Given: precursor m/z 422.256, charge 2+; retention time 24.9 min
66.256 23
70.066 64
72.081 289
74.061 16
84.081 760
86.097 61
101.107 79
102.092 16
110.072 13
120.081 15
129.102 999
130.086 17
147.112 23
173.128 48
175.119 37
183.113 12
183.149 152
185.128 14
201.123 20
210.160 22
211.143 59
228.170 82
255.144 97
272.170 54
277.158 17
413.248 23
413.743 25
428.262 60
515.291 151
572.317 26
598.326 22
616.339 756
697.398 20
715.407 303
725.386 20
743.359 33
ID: KVTSGVPR 0.99
Mods: none; Chemical formula: C36H66N12O11; Monoisotopic mass: 842.4974 Da; Explained intensity: 68%; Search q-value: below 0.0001; Protein match: DNA-directed RNA polymerase II subunit RPB1 (RPO21, P04050); Protein positions: 1093-1100; Taxon: Saccharomyces cerevisiae; Measured neutral mass: 842.497 Da
What each peak is: immonium P 70.066, immonium V 72.081, immonium T 74.061, immonium K-NH3 84.081, a1 101.107, VT-CO internal 173.128, y1 175.119, VT-H2O internal 183.113, VT internal 201.123, b2-H2O 210.160, b2-NH3 211.143, b2 228.170, y2-NH3 255.144, y2 272.170, precursor-H2O²⁺ 413.248, precursor-NH3²⁺ 413.743, y4 428.262, y5 515.291, y6-H2O 598.326, y6 616.339, y7-H2O 697.398, y7 715.407

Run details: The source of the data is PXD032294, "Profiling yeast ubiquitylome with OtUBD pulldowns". In terms of species, the sample is from Saccharomyces cerevisiae. The sample: material: whole cell lysate, affinity pulldown eluate; medium: YPD; time: mid-exponential phase. Protease: trypsin. The instrument in this experiment was Q Exactive.